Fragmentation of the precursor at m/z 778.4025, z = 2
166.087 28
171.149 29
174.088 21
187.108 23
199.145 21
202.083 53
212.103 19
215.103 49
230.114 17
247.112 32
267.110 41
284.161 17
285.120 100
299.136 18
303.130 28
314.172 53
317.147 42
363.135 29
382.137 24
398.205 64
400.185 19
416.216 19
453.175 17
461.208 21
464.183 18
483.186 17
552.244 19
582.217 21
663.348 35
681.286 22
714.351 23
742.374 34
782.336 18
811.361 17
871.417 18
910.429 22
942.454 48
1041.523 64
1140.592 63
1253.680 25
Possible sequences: {"NSTLVVAEHDETKL": 0.99}
PTMs: none | Elemental formula: C66H110N18O25 | Matched intensity: 55% | Backbone bonds with an ion: 7 of 13 | Source protein: Probable electron transfer flavoprotein subunit alpha, mitochondrial (F27D4.1, Q93615) | Position in protein: 21-34 | Neutral mass: 1554.790 Da | Order not fixed by the main ion series: N1-S2, H9-L14
Labelled peaks: {"285.120": "b3-H2O", "398.205": "b4-H2O", "1041.523": "y9", "1140.592": "y10", "202.083": "b2", "942.454": "y8", "267.110": "internal EH", "742.374": "y6", "171.149": "internal VV-CO", "303.130": "b3", "1253.680": "y11", "382.137": "internal EHD", "174.088": "a2", "199.145": "internal VV", "416.216": "b4", "871.417": "y7", "453.175": "internal AEHD", "483.186": "internal HDET"}

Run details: The sample was taken from Caenorhabditis elegans. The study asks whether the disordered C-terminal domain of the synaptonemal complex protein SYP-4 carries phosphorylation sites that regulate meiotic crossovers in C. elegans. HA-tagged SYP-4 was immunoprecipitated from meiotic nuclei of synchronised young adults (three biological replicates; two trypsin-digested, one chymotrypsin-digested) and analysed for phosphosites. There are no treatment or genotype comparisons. Sample conditions: strain: syp-4::ha(ie29); gfp::cosa-1(meIs8); genotype: HA-tagged SYP-4, GFP-tagged COSA-1; material: meiotic nuclei from germline; time: young adult (48 hours after L1); medium: peptone-enriched nematode growth medium with E. coli OP50; treatment: bait: anti-HA antibody (SYP-4::HA); extract: anti-HA immunoprecipitation, in-gel digestion. The proteins underwent chymotrypsin digestion.